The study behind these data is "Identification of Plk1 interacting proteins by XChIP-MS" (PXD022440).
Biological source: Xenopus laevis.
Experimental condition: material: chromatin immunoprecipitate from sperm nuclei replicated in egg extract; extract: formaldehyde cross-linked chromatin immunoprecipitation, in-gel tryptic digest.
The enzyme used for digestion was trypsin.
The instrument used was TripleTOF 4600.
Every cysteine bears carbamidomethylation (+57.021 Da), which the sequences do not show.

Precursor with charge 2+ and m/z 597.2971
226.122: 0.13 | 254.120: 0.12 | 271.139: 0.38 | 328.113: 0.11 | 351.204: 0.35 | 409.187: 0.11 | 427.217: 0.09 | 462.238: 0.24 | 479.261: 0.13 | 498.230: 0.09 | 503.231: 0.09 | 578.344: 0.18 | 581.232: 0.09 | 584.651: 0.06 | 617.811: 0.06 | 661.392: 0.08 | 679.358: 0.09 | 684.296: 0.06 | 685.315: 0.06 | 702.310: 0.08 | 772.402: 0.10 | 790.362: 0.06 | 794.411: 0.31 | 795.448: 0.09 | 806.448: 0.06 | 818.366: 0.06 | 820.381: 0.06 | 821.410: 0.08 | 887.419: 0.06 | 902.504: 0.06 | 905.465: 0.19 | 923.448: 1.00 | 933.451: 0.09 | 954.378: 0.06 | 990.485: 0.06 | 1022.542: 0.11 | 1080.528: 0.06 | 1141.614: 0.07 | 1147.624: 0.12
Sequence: NGVEDTVQFGK (confidence 90%)
Mods: none
Chemical formula: C51H80N14O19
Intensity explained: 46%
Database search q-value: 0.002
Order taken from the database: N1-V3, D5-V7, F9-K11
Ion assignments:
m/z 271.139: b3
m/z 351.204: y3
m/z 462.238: y4-NH3
m/z 479.261: y4
m/z 794.411: y7
m/z 923.448: y8